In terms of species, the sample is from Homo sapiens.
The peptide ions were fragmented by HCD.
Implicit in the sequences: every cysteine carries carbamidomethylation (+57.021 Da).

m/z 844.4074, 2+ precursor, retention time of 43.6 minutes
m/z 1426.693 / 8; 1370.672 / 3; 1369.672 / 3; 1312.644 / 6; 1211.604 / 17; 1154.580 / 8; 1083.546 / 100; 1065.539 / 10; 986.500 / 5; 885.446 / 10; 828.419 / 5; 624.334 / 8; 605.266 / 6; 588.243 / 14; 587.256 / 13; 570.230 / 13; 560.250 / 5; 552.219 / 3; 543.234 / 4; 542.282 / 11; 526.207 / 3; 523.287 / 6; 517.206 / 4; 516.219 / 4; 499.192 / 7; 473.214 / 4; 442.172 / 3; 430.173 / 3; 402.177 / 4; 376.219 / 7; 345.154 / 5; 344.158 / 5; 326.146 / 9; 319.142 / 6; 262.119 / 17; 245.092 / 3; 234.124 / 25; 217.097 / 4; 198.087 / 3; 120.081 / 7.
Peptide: NFGGTGAPTGGFTFGTAK
Conf.: 99%
Modified residues: none
Explained intensity: 80%
Bond coverage: 12 of 17
Protein match: Nuclear pore glycoprotein p62 (NUP62, P37198)
Position in protein: 5-22
Order not fixed by the main ion series: N1-F2, G11-F12, G15-K18
Assigned peaks:
376.22	y(4)
523.29	y(5)
624.33	y(6)
828.42	y(8)
885.45	y(9)
986.50	y(10)
1083.55	y(11)
542.28	y(11) 2+
1154.58	y(12)
1211.60	y(13)
1312.64	y(14)
1369.67	y(15)
1426.69	y(16)
262.12	b(2)
319.14	b(3)
605.27	b(7)
1065.54	y(11)-H2O
245.09	b(2)-NH3
516.22	b(6)-H2O
517.21	b(6)-NH3
587.26	b(7)-H2O
588.24	b(7)-NH3
234.12	a(2)
120.08	Imm-F
1370.67	y(15) M+1